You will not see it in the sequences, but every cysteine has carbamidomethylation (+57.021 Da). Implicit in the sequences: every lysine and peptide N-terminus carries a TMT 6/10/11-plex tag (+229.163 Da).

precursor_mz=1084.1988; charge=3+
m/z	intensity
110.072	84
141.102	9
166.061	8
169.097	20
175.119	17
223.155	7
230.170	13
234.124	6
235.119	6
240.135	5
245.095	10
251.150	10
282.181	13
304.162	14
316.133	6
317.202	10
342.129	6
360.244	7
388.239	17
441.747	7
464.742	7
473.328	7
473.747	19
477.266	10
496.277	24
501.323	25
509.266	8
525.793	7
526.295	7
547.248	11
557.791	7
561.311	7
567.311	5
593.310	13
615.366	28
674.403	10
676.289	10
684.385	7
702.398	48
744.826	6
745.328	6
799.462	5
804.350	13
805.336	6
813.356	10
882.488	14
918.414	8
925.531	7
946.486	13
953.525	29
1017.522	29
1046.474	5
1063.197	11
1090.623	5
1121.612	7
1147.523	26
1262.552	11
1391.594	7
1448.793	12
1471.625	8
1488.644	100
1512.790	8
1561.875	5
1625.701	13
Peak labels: 175.119 y1 +R; 304.162 y2 +E; 547.248 y4 +NE; 676.289 y5 +E; 805.336 y6 +E; 918.414 y7 +L; 1046.474 y8 +Q; 1147.523 y9 +T; 1262.552 y10 +D; 1391.594 y11 +E; 1488.644 y12 +P; 744.826 y12²⁺; 1625.701 y13 +H; 813.356 y13²⁺; 317.202 b1 +S; 388.239 b2 +A; 501.323 b3 +I; 615.366 b4 +N; 702.398 b5 +S; 946.486 b7 +PM[+15.9949]; 1017.522 b8 +A; 1512.790 b13; 1471.625 y12-NH3; 804.350 y13-H2O²⁺; 684.385 b5-H2O; 882.488 b7-CH4SO; 953.525 b8-CH4SO; 1121.612 b10-CH4SO; 1448.793 b13-CH4SO; 1561.875 b14-CH4SO; 360.244 a2; 473.328 a3; 674.403 a5; 141.102 internal AP-CO; 169.097 internal AP; 223.155 internal IH-CO; 235.119 internal HP; 240.135 internal APA; 245.095 internal PM[+15.9949]; 251.150 internal IH; 282.181 internal PAL; 316.133 internal PM[+15.9949]A; 342.129 internal PED; 496.277 internal PALVD; 110.072 immonium H; 230.170 intact tag; 745.328 y12²⁺ 13C
Proposed peptides:
1) SAINSPM[+15.9949]APALVDIHPEDTQLEENEER (confident, 99%)
Modifications: oxidation on M7
Precursor error: +2.6 ppm
Share of listed intensity explained: 85%
Bonds covered: 20 of 26
Observed mass: 3249.575 Da
Order taken from the database: P6-M7, P9-D13, N24-E25

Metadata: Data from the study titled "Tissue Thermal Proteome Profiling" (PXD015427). Species sampled: Rattus norvegicus. Thermal proteome profiling is applied to tissues from animals dosed with the histone deacetylase inhibitor panobinostat, and to whole blood, to map proteome-wide thermal stability and organ-specific target and off-target engagement. Samples heated across a temperature range are multiplexed with TMT10 labels, so each run holds several temperature points. Protease: trypsin. Instrument and fragmentation method: Q Exactive, HCD.